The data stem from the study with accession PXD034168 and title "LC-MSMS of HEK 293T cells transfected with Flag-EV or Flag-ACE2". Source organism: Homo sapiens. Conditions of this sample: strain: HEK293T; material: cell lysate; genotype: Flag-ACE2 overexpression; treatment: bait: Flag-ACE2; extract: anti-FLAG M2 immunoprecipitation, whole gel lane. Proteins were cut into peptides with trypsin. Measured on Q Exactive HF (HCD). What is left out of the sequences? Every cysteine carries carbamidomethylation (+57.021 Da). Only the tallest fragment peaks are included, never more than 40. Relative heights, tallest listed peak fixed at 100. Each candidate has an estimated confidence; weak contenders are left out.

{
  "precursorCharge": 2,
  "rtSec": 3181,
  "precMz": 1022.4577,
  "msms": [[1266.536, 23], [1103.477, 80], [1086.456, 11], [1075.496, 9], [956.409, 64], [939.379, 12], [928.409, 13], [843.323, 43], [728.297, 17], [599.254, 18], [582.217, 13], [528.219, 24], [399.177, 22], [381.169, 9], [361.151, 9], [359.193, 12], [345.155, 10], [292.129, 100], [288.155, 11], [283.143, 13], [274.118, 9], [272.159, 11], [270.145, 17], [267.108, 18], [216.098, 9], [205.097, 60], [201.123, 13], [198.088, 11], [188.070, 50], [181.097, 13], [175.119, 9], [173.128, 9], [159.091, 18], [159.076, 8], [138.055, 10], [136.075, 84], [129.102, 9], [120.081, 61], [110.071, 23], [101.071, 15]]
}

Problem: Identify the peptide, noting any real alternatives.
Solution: FNHEAEDLFYQSSLASW
Probability: 0.99

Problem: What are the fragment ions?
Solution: imm(Q) = 101.071 | imm(H) = 110.071 | imm(F) = 120.081 | imm(Y) = 136.075 | internal AS = 159.076 | imm(W) = 159.091 | internal SL-CO = 173.128 | internal QS-H2O = 198.088 | internal SL = 201.123 | y1 = 205.097 | internal QS = 216.098 | internal HE = 267.108 | internal SSL-H2O = 270.145 | internal SLA = 272.159 | y2-H2O = 274.118 | internal SSL = 288.155 | y2 = 292.129 | y3-H2O = 345.155 | internal SSLA = 359.193 | b3-H2O = 381.169 | b3 = 399.177 | b4 = 528.219 | b5 = 599.254 | b6 = 728.297 | b7 = 843.323 | a8 = 928.409 | b8-NH3 = 939.379 | b8 = 956.409 | b9-NH3 = 1086.456 | b9 = 1103.477 | b10 = 1266.536